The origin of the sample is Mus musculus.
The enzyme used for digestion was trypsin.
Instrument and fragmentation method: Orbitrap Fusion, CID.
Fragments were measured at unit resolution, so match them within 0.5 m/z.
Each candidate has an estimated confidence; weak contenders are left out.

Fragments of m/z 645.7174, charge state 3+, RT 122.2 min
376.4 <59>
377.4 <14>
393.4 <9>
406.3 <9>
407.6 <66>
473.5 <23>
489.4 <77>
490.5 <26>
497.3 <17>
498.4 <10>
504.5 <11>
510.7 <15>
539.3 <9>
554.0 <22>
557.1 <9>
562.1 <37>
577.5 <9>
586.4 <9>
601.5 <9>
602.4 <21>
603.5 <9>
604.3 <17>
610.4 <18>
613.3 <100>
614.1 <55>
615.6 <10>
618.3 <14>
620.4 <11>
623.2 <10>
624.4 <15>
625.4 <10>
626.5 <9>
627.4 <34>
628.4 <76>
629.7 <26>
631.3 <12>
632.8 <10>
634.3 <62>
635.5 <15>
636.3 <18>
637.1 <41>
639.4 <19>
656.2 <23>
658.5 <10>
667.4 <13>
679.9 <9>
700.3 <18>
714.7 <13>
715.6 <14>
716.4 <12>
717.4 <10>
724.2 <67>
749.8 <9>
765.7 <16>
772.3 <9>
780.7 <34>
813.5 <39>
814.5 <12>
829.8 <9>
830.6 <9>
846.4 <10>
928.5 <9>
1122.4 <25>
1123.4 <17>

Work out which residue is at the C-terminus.
Lysine [K].

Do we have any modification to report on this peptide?
Yes: a TMT 6/10/11-plex tag on K6 and a TMT 6/10/11-plex tag on K12.

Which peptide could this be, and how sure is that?
YLEMLK[TMT6plex]DPNIIK[TMT6plex]
Confidence: confident, 99%

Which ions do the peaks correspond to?
y1	376.4
y1 13C	377.4
b3	406.3
y2	489.4
y2 13C	490.5
b6^2	504.5
b7^2	562.1
y3	602.4
y3 13C	603.5
b8^2	610.4
b9^2	667.4
y8^2	700.3
b10^2	724.2
y9^2	765.7
b11^2	780.7
y5	813.5
y5 13C	814.5
y6	928.5

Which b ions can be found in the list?
b3, b6, b7, b8, b9, b10 and b11.

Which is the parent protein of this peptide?
Glutamyl aminopeptidase (Enpep, P16406), residues 826 to 837.

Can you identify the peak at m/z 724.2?
Identity of m/z 724.2: b10^2 - the first 10 residues (YLEMLKDPNI), charge 2+.

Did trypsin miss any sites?
Cleavage was missed after K6, for a total of 1.